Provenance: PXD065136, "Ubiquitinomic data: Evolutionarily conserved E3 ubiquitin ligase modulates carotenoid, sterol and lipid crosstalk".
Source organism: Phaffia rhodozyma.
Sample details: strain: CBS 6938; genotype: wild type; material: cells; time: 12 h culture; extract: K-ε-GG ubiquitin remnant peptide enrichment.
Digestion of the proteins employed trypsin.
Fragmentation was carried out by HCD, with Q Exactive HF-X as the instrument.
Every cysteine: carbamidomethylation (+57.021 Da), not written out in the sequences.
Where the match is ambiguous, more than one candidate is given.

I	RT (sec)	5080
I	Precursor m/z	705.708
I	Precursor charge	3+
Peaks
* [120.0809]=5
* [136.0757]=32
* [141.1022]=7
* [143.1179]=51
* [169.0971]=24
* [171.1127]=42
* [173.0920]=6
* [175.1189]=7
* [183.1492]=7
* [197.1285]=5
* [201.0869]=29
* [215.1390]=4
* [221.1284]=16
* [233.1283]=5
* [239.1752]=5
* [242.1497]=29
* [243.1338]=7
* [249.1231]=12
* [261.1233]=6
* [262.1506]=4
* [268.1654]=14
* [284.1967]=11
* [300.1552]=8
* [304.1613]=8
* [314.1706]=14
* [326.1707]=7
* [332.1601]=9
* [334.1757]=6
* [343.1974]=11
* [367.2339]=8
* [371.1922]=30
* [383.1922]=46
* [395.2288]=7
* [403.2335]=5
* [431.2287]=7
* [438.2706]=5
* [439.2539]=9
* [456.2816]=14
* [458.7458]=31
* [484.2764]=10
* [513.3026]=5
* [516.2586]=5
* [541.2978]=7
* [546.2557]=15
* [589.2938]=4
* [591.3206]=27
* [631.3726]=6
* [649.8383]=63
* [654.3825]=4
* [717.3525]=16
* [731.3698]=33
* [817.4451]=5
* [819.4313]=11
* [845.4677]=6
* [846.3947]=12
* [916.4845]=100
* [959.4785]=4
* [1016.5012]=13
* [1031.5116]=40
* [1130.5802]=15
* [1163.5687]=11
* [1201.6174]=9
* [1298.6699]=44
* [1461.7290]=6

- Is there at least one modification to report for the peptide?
  The answer is yes: a diglycine remnant of ubiquitin on K17.

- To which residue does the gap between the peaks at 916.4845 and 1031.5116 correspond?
  The gap comes to 115.0271. The residue that fits is aspartate (D), residue mass 115.0269.

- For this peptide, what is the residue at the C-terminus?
  R, arginine.

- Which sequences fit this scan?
  GIAELGIYPAVDPLDSK[+114.0429]SR
Probability: 99%

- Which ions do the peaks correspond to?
  * 136.0757 = immonium Y
* 141.1022 = PA-CO internal
* 143.1179 = a2
* 169.0971 = PA internal
* 171.1127 = b2
* 173.0920 = AE-CO internal
* 175.1189 = y1
* 201.0869 = AE internal
* 215.1390 = EL-CO internal
* 233.1283 = YP-CO internal
* 242.1497 = b3
* 243.1338 = EL internal
* 261.1233 = YP internal
* 262.1506 = y2
* 268.1654 = PAV internal
* 284.1967 = LGI internal
* 300.1552 = ELG internal
* 314.1706 = IAE internal
* 326.1707 = DPL internal
* 332.1601 = YPA internal
* 334.1757 = GIY internal
* 343.1974 = a4
* 371.1922 = b4
* 383.1922 = PAVD internal
* 431.2287 = GIYP internal
* 456.2816 = a5
* 458.7458 = y7^2+
* 484.2764 = b5
* 513.3026 = a6
* 516.2586 = y8^2+
* 541.2978 = b6
* 591.3206 = y4
* 649.8383 = y11^2+
* 654.3825 = b7
* 731.3698 = y12^2+
* 817.4451 = b8
* 819.4313 = y6
* 916.4845 = y7
* 1031.5116 = y8
* 1130.5802 = y9
* 1201.6174 = y10
* 1298.6699 = y11
* 1461.7290 = y12
Probable second peptide in the scan: TFFGLEGAGLDER/2 at m/z 706.35, with b2 249.1231, y2 304.1613, y5 589.2938, y7 717.3525, y8 846.3947, y9 959.4785, y10 1016.5012, y11 1163.5687